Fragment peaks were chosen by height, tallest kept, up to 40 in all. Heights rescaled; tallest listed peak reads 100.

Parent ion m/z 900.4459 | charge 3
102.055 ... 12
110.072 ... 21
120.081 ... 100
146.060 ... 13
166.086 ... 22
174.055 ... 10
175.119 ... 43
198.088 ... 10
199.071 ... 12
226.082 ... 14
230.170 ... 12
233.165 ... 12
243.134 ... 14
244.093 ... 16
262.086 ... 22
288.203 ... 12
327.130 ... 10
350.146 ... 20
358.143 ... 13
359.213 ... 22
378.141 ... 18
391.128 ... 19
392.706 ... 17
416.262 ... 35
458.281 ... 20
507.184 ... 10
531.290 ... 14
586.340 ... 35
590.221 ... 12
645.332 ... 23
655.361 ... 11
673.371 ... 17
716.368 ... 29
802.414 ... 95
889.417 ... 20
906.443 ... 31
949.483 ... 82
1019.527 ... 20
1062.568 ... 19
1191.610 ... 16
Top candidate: [TMT6plex]-EVQSEFIEVM[Oxidation]NEIW[Trp->Kynurenin]ANDQIR
ID confidence: 0.90
PTMs: a TMT 6/10/11-plex tag on the N-terminus, oxidation on M10 and oxidation to kynurenine on W14 | Calculated monoisotopic mass: 2698.3111 Da | Error: +1.8 ppm | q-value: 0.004 | From protein: Trifunctional enzyme subunit alpha, mitochondrial (Hadha, Q8BMS1) | Residues: 67-86 | Precursor neutral mass: 2698.316 Da | Residues the ladder does not order: V9-E12
Fragment assignments: immonium F (120.08), b5 (802.41), b6 (949.48), y1 (175.12), y3 (416.26), b3 (586.34), y7 (906.44), y6 (716.37), y5 (645.33), b1 (359.21), int. M[Oxidation]N (262.09), y8 (1019.53), b2 (458.28), y7-NH3 (889.42), int. M[Oxidation]NE (391.13), b7 (1062.57), b4 (673.37), b8 (1191.61), int. NE (244.09), int. IE (243.13), int. NE-H2O (226.08), y4 (531.29), immonium E (102.06), tag ion (230.17), y2 (288.20), b4-H2O (655.36)

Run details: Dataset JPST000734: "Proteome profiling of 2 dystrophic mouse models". Source species: Mus musculus. Experimental condition: strain: C57BL/6 background; material: tibialis anterior muscle; health: mixed: healthy and Duchenne muscular dystrophy models; multiplexed genotypes: wild type, mdx, mdx52 (3 mice each); fraction: IEF fraction 11. Proteins were cut into peptides with trypsin. For these measurements the instrument was Q Exactive and fragmentation was done by HCD.